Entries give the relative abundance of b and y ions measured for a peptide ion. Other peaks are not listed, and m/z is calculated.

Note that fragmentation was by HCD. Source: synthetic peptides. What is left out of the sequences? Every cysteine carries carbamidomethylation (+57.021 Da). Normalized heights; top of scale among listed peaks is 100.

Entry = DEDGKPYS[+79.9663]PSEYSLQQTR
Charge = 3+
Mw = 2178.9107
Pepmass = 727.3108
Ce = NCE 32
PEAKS
moz: 175.119, intensity: 11, assignment: y1
moz: 245.077, intensity: 25, assignment: b2
moz: 276.167, intensity: 11, assignment: y2
moz: 323.188, intensity: 3, assignment: y5++
moz: 360.104, intensity: 4, assignment: b3
moz: 366.704, intensity: 2, assignment: y6++
moz: 404.225, intensity: 23, assignment: y3
moz: 417.125, intensity: 3, assignment: b4
moz: 448.235, intensity: 4, assignment: y7++
moz: 532.284, intensity: 61, assignment: y4
moz: 545.220, intensity: 4, assignment: b5
moz: 578.713, intensity: 5, assignment: b10++
moz: 604.799, intensity: 8, assignment: y10++
moz: 643.235, intensity: 2, assignment: b11++
moz: 645.368, intensity: 43, assignment: y5
moz: 732.400, intensity: 100, assignment: y6
moz: 818.356, intensity: 9, assignment: y13++
moz: 895.463, intensity: 63, assignment: y7
moz: 910.914, intensity: 3, assignment: y15++
moz: 968.428, intensity: 3, assignment: y16++
moz: 972.335, intensity: 34, assignment: b8
moz: 1024.506, intensity: 22, assignment: y8
moz: 1111.538, intensity: 12, assignment: y9
moz: 1156.419, intensity: 7, assignment: b10
moz: 1208.591, intensity: 5, assignment: y10
moz: 1285.462, intensity: 19, assignment: b11

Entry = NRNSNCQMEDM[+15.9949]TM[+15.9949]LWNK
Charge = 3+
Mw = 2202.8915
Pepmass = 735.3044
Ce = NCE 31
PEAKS
moz: 147.113, intensity: 34, assignment: y1
moz: 261.156, intensity: 88, assignment: y2
moz: 271.151, intensity: 23, assignment: b2
moz: 293.638, intensity: 24, assignment: b5++
moz: 373.654, intensity: 59, assignment: b6++
moz: 385.194, intensity: 8, assignment: b3
moz: 437.683, intensity: 19, assignment: b7++
moz: 447.235, intensity: 78, assignment: y3
moz: 472.226, intensity: 19, assignment: b4
moz: 503.203, intensity: 8, assignment: b8++
moz: 560.319, intensity: 47, assignment: y4
moz: 586.269, intensity: 100, assignment: b5
moz: 625.238, intensity: 7, assignment: b10++
moz: 707.354, intensity: 16, assignment: y5
moz: 746.300, intensity: 59, assignment: b6
moz: 749.279, intensity: 6, assignment: b12++
moz: 808.402, intensity: 27, assignment: y6
moz: 874.358, intensity: 90, assignment: b7
moz: 955.438, intensity: 17, assignment: y7
moz: 1005.399, intensity: 31, assignment: b8
moz: 1070.464, intensity: 31, assignment: y8
moz: 1134.442, intensity: 9, assignment: b9
moz: 1199.507, intensity: 26, assignment: y9
moz: 1249.469, intensity: 8, assignment: b10
moz: 1330.548, intensity: 8, assignment: y10

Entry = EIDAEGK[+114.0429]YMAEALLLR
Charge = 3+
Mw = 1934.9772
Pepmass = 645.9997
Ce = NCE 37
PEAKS
moz: 175.119, intensity: 32, assignment: y1
moz: 243.134, intensity: 6, assignment: b2
moz: 288.203, intensity: 21, assignment: y2
moz: 358.161, intensity: 4, assignment: b3
moz: 401.287, intensity: 36, assignment: y3
moz: 429.198, intensity: 15, assignment: b4
moz: 514.371, intensity: 30, assignment: y4
moz: 585.408, intensity: 66, assignment: y5
moz: 615.262, intensity: 7, assignment: b6
moz: 714.451, intensity: 61, assignment: y6
moz: 785.488, intensity: 100, assignment: y7
moz: 916.528, intensity: 49, assignment: y8
moz: 1079.592, intensity: 57, assignment: y9
moz: 1378.751, intensity: 7, assignment: y11

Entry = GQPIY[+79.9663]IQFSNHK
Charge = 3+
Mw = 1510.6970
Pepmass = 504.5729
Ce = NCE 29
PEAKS
moz: 147.113, intensity: 3, assignment: y1
moz: 186.087, intensity: 30, assignment: b2
moz: 284.172, intensity: 5, assignment: y2
moz: 398.215, intensity: 2, assignment: y3
moz: 485.247, intensity: 10, assignment: y4
moz: 558.747, intensity: 7, assignment: y8++
moz: 615.289, intensity: 10, assignment: y9++
moz: 632.315, intensity: 15, assignment: y5
moz: 663.816, intensity: 100, assignment: y10++
moz: 760.374, intensity: 7, assignment: y6
moz: 873.458, intensity: 6, assignment: y7
moz: 1116.487, intensity: 14, assignment: y8
moz: 1229.571, intensity: 3, assignment: y9

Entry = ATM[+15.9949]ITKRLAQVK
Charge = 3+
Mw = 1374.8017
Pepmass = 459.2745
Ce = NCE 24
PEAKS
moz: 147.113, intensity: 7, assignment: y1
moz: 173.092, intensity: 16, assignment: b2
moz: 246.181, intensity: 1, assignment: y2
moz: 320.127, intensity: 4, assignment: b3
moz: 357.735, intensity: 2, assignment: y6++
moz: 409.731, intensity: 1, assignment: b7++
moz: 421.782, intensity: 3, assignment: y7++
moz: 445.277, intensity: 2, assignment: y4
moz: 472.306, intensity: 15, assignment: y8++
moz: 528.848, intensity: 35, assignment: y9++
moz: 565.821, intensity: 5, assignment: b10++
moz: 602.366, intensity: 100, assignment: y10++
moz: 615.355, intensity: 12, assignment: b11++
moz: 652.890, intensity: 21, assignment: y11++

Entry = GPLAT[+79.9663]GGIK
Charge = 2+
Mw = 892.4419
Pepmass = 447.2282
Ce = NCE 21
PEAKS
moz: 147.113, intensity: 10, assignment: y1
moz: 155.081, intensity: 68, assignment: b2
moz: 260.197, intensity: 2, assignment: y2
moz: 268.166, intensity: 32, assignment: b3
moz: 317.218, intensity: 2, assignment: y3
moz: 339.203, intensity: 10, assignment: b4
moz: 370.191, intensity: 13, assignment: y7++
moz: 374.240, intensity: 13, assignment: y4
moz: 418.717, intensity: 48, assignment: y8++
moz: 520.217, intensity: 2, assignment: b5
moz: 555.254, intensity: 18, assignment: y5
moz: 626.291, intensity: 83, assignment: y6
moz: 739.375, intensity: 100, assignment: y7
moz: 747.344, intensity: 3, assignment: b8